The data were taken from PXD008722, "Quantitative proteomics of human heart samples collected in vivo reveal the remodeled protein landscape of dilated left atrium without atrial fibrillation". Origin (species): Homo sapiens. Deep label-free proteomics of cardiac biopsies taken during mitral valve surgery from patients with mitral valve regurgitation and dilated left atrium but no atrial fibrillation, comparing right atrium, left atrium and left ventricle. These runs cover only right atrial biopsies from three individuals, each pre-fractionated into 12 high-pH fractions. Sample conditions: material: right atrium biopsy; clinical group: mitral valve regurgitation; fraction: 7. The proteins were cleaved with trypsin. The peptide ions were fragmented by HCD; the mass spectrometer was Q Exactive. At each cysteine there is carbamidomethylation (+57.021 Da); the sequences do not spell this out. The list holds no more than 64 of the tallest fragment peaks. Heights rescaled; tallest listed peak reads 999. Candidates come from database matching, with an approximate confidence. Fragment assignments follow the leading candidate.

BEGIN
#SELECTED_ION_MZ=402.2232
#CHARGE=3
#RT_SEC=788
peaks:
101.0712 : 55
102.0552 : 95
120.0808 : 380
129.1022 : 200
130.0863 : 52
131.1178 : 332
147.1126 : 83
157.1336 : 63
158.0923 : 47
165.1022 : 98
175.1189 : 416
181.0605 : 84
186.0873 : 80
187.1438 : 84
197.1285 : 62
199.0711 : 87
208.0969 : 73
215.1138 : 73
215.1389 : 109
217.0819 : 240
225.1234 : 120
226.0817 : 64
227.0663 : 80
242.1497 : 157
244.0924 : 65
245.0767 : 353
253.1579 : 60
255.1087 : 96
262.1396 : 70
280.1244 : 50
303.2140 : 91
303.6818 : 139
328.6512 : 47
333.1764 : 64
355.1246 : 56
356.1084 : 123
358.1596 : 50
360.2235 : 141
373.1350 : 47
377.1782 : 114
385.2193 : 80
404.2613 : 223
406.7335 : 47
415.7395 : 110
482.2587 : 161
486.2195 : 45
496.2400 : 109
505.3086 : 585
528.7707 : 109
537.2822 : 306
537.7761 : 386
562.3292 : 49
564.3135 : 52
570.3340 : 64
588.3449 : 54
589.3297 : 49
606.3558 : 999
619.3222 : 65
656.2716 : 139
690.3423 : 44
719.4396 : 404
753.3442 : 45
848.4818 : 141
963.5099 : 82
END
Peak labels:
| m/z | ion |
|---|---|
| 175.1189 | y1 +R |
| 303.2140 | y2 +K |
| 404.2613 | y3 +T |
| 505.3086 | y4 +T |
| 253.1579 | y4²⁺ |
| 606.3558 | y5 +T |
| 303.6818 | y5²⁺ |
| 719.4396 | y6 +L |
| 360.2235 | y6²⁺ |
| 848.4818 | y7 +E |
| 963.5099 | y8 +D |
| 482.2587 | y8²⁺ |
| 242.1497 | b2 +LQ |
| 486.2195 | b4 +DE |
| 158.0923 | y1-NH3 |
| 588.3449 | y5-H2O |
| 589.3297 | y5-NH3 |
| 415.7395 | y7-H2O²⁺ |
| 537.2822 | y9-H2O²⁺ |
| 537.7761 | y9-NH3²⁺ |
| 225.1234 | b2-NH3 |
| 187.1438 | LT-CO internal |
| 197.1285 | LT-H2O internal |
| 215.1389 | LT internal |
| 217.0819 | DE-CO internal |
| 227.0663 | DE-H2O internal |
| 244.0924 | QD internal |
| 245.0767 | DE internal |
| 355.1246 | QDE-H2O internal |
| 358.1596 | DEL internal |
| 373.1350 | QDE internal |
| 101.0712 | immonium Q |
| 102.0552 | immonium E |
Potential peptides:
#1 LQDELTTTKR, 99%
Modified residues: none; Calculated mass: 1203.6459 Da; Organism: Homo sapiens; Measured neutral mass: 1203.648 Da; Stretches of unproven order: L1-Q2